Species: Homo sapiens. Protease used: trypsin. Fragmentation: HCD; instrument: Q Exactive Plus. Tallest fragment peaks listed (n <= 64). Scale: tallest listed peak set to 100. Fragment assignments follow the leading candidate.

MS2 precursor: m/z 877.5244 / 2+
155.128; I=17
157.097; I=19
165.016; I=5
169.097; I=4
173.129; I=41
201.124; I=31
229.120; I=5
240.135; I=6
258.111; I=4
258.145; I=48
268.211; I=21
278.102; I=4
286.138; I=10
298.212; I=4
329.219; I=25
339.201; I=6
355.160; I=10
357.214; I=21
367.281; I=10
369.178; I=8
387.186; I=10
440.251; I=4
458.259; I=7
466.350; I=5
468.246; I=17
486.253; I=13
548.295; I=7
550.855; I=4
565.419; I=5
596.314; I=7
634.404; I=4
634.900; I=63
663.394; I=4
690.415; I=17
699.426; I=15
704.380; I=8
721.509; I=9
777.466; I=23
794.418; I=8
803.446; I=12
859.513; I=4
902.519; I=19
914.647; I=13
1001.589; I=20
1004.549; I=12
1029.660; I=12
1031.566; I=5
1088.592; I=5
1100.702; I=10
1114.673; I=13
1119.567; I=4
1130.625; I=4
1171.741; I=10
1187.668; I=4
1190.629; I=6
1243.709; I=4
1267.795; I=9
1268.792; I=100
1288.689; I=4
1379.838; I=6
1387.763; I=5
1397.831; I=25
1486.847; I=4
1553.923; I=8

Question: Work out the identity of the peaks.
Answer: y(1) (155.128); y(2) (268.211); y(3) (367.281); y(4) (466.350); y(5) (565.419); y(7) (721.509); y(9) (914.647); y(10) (1029.660); y(11) (1100.702); y(11) 2+ (550.855); y(12) (1171.741); y(13) (1268.792); y(13) 2+ (634.900); y(14) (1397.831); y(14) 2+ (699.426); y(16) (1553.923); y(16) 2+ (777.466); b(2) (201.124); b(3) (258.145); b(4) (357.214); b(5) (486.253); b(14) (1288.689); b(15) (1387.763); b(16) (1486.847); y(14)-H2O (1379.838); y(14)-H2O 2+ (690.415); b(3)-H2O (240.135); b(4)-H2O (339.201); b(5)-H2O (468.246); a(2) (173.129); a(4) (329.219); a(5) (458.259); VG internal (157.097); PA internal (169.097); VE internal (229.120); AAD internal (258.111); GVE internal (286.138); VVV internal (298.212); PAAD internal (355.160); EPAA internal (369.178); PAADGK[+8.0142] internal (548.295)

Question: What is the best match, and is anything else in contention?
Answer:
#1 TVGVEPAADGK[+8.0142]GVVVVIK[+8.0142], probability 0.99

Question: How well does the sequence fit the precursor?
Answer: The calculated m/z equals 877.5233; accordingly, the error equals +1.3 ppm.